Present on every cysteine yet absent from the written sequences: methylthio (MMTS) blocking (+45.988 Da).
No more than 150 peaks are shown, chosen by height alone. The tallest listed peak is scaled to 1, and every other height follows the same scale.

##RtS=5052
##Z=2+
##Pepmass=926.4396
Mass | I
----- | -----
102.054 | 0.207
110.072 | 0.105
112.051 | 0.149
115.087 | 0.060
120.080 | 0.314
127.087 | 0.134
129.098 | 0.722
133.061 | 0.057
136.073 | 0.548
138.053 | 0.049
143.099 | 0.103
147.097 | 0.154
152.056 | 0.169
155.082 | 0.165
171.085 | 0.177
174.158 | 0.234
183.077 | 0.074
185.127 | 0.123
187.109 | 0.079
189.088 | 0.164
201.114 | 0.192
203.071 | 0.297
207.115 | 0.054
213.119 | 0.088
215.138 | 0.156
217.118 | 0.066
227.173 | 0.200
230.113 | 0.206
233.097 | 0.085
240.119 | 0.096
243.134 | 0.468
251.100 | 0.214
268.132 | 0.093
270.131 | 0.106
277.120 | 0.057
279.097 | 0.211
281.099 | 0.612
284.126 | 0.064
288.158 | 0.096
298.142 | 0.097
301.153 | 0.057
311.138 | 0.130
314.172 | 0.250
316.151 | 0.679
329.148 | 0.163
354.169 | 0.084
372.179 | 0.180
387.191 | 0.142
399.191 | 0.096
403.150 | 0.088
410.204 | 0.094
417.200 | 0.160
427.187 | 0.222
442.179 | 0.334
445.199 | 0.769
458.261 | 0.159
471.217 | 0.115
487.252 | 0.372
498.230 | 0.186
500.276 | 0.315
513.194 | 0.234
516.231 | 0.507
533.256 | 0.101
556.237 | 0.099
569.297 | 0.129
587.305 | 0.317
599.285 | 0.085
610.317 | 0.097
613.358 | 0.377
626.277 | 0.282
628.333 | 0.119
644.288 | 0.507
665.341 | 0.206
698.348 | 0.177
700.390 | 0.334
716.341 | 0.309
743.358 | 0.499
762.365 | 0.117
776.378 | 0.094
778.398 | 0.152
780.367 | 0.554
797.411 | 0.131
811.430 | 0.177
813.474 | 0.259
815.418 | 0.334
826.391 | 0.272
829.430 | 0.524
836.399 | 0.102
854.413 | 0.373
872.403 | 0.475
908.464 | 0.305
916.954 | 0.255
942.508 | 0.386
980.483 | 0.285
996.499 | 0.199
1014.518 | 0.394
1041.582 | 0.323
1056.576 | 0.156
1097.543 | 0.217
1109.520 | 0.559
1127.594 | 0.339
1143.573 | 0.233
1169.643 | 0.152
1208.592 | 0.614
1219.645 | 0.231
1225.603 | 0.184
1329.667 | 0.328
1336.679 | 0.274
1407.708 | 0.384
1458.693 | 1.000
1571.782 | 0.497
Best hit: SDLEAQVESLKEELLC
Probability correct: 50%
Next best: SDLEAQVESLKEELIC (prob. 50%)
Ions assigned (first sequence): 102.054 -> Imm-E | 281.099 -> y2 | 288.158 -> a3 | 298.142 -> b3-H2O | 311.138 -> int(EAQ-H2O) | 314.172 -> int(LEA) | 316.151 -> b3 | 329.148 -> int(EAQ) | 354.169 -> int(EEL-H2O) | 372.179 -> int(EEL) | 387.191 -> int(KEE) | 417.200 -> a4 | 427.187 -> b4-H2O | 445.199 -> b4 | 458.261 -> int(ESLK) | 500.276 -> int(LKEE) | 516.231 -> b5 | 626.277 -> b6-H2O | 644.288 -> b6 | 743.358 -> b7 | 780.367 -> y6 | 872.403 -> b8 | 980.483 -> y8 | 1109.520 -> y9 | 1208.592 -> y10 | 1329.667 -> b12 | 1458.693 -> b13 | 1571.782 -> b14

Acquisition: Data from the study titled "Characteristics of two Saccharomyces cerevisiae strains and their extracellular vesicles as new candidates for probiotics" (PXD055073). Organism(s): Saccharomyces cerevisiae. The sample: material: extracellular vesicles. For digestion, trypsin was used. Spectrometer: Q Exactive.